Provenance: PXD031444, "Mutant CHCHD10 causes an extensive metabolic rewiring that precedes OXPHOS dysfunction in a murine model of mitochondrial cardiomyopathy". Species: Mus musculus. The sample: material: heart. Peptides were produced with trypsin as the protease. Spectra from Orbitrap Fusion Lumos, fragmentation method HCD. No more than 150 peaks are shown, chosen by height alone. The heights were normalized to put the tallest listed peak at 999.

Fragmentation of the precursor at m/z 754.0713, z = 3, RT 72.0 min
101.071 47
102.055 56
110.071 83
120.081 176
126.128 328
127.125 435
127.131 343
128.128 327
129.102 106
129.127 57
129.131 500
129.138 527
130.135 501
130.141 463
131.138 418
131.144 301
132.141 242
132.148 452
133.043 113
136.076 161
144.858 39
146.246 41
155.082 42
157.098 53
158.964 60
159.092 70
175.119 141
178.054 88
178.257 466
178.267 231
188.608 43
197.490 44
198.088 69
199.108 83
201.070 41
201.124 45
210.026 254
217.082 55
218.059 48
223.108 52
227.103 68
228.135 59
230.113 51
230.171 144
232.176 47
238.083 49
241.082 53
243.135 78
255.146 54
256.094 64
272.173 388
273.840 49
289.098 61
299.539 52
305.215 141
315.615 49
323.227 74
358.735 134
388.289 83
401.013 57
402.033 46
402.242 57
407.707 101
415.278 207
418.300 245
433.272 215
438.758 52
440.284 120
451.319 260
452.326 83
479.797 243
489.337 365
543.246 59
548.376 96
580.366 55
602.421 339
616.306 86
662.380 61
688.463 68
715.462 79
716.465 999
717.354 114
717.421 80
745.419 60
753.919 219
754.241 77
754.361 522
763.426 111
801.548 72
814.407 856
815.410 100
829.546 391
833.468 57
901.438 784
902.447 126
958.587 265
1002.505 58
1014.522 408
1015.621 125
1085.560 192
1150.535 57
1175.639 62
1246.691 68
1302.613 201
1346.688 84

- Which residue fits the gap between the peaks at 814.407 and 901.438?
  A residue mass of 87.032, that of serine (S), matches the observed gap of 87.031.

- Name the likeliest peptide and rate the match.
  [+304.2071]-IALNLEGC[+57.0215]ALSPTSQEPR [high, 99%]

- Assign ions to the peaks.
  - y1, 175.12
- y2, 272.17
- y5, 616.31
- y6, 717.35
- y7, 814.41
- y7^2+, 407.71
- y8, 901.44
- y9, 1014.52
- y10, 1085.56
- y12, 1302.61
- b1, 418.30
- b2, 489.34
- b3, 602.42
- b4, 716.47
- b5, 829.55
- b6, 958.59
- b7, 1015.62
- b8, 1175.64
- b9, 1246.69
- y2-NH3, 255.15
- int PT, 199.11
- int LS, 201.12
- int GC[+57.0215], 218.06
- int EP, 227.10
- int LN, 228.14
- int LE, 243.14
- int GC[+57.0215]A, 289.10
- immonium Q, 101.07
- immonium E, 102.06
- immonium C(cam), 133.04
- whole tag, 305.22
- reporter, 126.13
- reporter, 127.13
- reporter, 127.13
- reporter, 128.13
- reporter, 129.13
- reporter, 129.13
- reporter, 129.14
- reporter, 130.14
- reporter, 130.14
- reporter, 131.14
- reporter, 131.14
- reporter, 132.14
- reporter, 132.15
- y7 M+1, 815.41
- y8 M+1, 902.45

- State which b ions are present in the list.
  b1, b2, b3, b4, b5, b6, b7, b8 and b9.

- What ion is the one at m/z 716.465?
  m/z 716.465 is identified as b4, representing the first 4 residues (IALN), charge 1+.

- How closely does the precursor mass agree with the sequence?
  +3.0 ppm, based on a calculated m/z of 754.0691.

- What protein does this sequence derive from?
  Opioid growth factor receptor (Ogfr, Q99PG2), residues 393 to 410.